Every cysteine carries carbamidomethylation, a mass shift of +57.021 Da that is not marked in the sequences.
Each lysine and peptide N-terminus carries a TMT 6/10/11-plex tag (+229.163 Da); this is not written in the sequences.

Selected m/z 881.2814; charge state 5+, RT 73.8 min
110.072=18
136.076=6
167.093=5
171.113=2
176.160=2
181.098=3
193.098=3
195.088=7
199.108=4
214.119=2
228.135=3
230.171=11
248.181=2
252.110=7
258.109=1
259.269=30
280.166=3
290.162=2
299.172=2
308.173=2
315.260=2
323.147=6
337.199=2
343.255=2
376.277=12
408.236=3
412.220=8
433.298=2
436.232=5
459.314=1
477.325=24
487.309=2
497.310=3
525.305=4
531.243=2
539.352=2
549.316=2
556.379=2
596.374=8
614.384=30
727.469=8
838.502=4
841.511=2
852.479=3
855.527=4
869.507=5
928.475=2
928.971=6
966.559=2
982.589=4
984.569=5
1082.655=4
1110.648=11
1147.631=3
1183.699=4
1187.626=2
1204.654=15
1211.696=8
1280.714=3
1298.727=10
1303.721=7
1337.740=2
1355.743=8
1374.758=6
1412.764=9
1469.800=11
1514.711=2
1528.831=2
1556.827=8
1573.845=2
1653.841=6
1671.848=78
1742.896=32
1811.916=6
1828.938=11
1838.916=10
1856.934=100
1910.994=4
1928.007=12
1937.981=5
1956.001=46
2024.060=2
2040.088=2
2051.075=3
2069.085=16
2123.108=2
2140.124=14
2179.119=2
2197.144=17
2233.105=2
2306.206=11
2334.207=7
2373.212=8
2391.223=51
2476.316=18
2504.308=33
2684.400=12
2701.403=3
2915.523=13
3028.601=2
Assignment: IGRPSELQTSGGGSDANVIAGHGIPTVNLAVGYEQIHTK
Reliability: good
PTMs: only the fixed ones | Molecular formula: C186[13C]8H315N53[15N]2O61 | Monoisotopic mass: 4401.3447 Da | Intensity explained: 91% | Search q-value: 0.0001 | Protein: Uncharacterized protein YqjE (yqjE, P54542) | Position in protein: 308-346 | Species: Bacillus subtilis | Order taken from the database: G2-R3, P4-E6, P25-N28
Interpreted peaks: 110.07 (immonium H); 136.08 (immonium Y); 167.09 (internal GH-CO); 171.11 (internal GI); 181.10 (internal PT-H2O); 195.09 (internal GH); 199.11 (internal PT); 214.12 (internal NV); 228.14 (internal NL); 230.17 (cleaved tag); 252.11 (internal GHG); 258.11 (internal EQ); 299.17 (internal NLA); 308.17 (internal HGI); 315.26 (a1); 323.15 (internal AGHG); 343.26 (b1); 376.28 (y1); 412.22 (internal PTVN); 459.31 (y2-H2O); 477.33 (y2); 525.31 (internal PTVNL); 539.35 (b3-NH3); 556.38 (b3); 596.37 (y3-H2O); 614.38 (y3); 727.47 (y4); 838.50 (y5-NH3); 841.51 (a6); 852.48 (b6-NH3); 855.53 (y5); 869.51 (b6); 928.97 (b17²⁺); 966.56 (y6-H2O); 982.59 (b7); 984.57 (y6); 1082.66 (a8); 1110.65 (b8); 1147.63 (y7); 1183.70 (a9); 1187.63 (y8-NH3); 1204.65 (y8); 1211.70 (b9); 1280.71 (b10-H2O); 1298.73 (b10); 1303.72 (y9); 1337.74 (b11-H2O); 1355.74 (b11); 1374.76 (y10); 1412.76 (b12); 1469.80 (b13); 1528.83 (a14); 1556.83 (b14); 1653.84 (b15-H2O); 1671.85 (b15); 1742.90 (b16); 1828.94 (a17); 1838.92 (b17-H2O); 1856.93 (b17); 1928.01 (a18); 1937.98 (b18-H2O); 1956.00 (b18); 2051.08 (b19-H2O); 2069.09 (b19); 2123.11 (b20-NH3); 2140.12 (b20); 2179.12 (b21-H2O); 2197.14 (b21); 2306.21 (a22); 2334.21 (b22); 2373.21 (b23-H2O); 2391.22 (b23); 2476.32 (a24); 2504.31 (b24); 2684.40 (b26-H2O); 2915.52 (b28); 3028.60 (b29)

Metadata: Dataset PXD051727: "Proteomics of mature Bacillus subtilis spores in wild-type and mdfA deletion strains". The analysed material came from Bacillus subtilis PY79. Digestion was done with trypsin. Data acquired on Orbitrap Fusion.